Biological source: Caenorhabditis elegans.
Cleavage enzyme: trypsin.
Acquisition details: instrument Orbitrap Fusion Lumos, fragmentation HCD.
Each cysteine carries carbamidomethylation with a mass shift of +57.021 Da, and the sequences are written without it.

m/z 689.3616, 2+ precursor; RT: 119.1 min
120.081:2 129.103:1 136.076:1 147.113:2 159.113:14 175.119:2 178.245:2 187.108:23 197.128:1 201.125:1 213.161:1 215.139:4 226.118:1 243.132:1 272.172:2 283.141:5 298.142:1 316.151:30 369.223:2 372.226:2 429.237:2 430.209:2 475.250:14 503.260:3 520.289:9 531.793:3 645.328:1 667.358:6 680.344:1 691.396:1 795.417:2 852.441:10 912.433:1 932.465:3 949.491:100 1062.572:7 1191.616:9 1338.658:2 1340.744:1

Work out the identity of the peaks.
y1 +R 175.119, y4 +PFT 520.289, y5 +F 667.358, y6 +Q 795.417, y7 +G 852.441, y8 +P 949.491, y8++ 475.250, y9 +L 1062.572, y9++ 531.793, y10 +E 1191.616, b2 +SV 187.108, b3 +E 316.151, b4 +L 429.237, y4-NH3 503.260, y8-NH3 932.465, b3-H2O 298.142, a2 159.113, internal-EL-CO 215.139, internal-EL 243.132, internal-PGQ 283.141, internal-PGQF 430.209, imm(F) 120.081

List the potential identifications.
SVELPGQFPFTR
ID confidence: 99%